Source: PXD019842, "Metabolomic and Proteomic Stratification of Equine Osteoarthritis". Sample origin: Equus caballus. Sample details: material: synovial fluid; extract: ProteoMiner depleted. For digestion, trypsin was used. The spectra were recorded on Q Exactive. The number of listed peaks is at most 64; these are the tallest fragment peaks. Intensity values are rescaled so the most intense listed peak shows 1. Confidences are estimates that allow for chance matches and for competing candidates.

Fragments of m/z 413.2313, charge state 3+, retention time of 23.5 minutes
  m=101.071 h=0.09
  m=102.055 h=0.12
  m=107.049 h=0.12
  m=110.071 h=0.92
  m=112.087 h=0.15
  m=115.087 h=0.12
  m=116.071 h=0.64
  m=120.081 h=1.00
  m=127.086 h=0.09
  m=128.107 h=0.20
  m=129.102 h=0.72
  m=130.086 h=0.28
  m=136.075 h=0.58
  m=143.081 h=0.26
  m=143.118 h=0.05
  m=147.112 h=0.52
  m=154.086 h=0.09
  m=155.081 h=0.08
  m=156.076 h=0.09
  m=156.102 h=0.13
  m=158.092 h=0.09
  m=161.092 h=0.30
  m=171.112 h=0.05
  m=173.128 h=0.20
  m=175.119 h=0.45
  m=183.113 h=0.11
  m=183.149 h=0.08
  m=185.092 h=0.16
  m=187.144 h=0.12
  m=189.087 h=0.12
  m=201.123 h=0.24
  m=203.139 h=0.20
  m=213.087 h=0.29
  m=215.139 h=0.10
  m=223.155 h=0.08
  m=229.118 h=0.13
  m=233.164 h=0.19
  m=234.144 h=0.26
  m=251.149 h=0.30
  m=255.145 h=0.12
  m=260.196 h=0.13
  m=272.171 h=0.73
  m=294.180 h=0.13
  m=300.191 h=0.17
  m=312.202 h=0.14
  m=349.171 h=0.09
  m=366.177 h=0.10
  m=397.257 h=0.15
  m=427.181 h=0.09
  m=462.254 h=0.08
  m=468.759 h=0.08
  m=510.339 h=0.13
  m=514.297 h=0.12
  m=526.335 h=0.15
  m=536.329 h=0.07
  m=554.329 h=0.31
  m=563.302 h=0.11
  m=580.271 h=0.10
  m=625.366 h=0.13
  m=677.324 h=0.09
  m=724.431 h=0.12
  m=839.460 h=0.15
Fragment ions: [(110.071, "imm H"), (129.102, "y(1)-H2O"), (130.086, "y(1)-NH3"), (147.112, "y(1)"), (173.128, "a(2)"), (183.113, "b(2)-H2O"), (201.123, "b(2)"), (260.196, "y(2)"), (366.177, "internal DLH"), (397.257, "y(3)"), (427.181, "internal PDVD"), (468.759, "y(8)^2+"), (510.339, "y(4)"), (625.366, "y(5)"), (677.324, "internal PDVDLH"), (724.431, "y(6)"), (839.460, "y(7)")]
Interpretation: ISTPDVDLHLK
Conf.: 0.99
Precursor mass error: +0.5 ppm
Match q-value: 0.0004
Observed mass: 1236.672 Da
Stretches of unproven order: I1-S2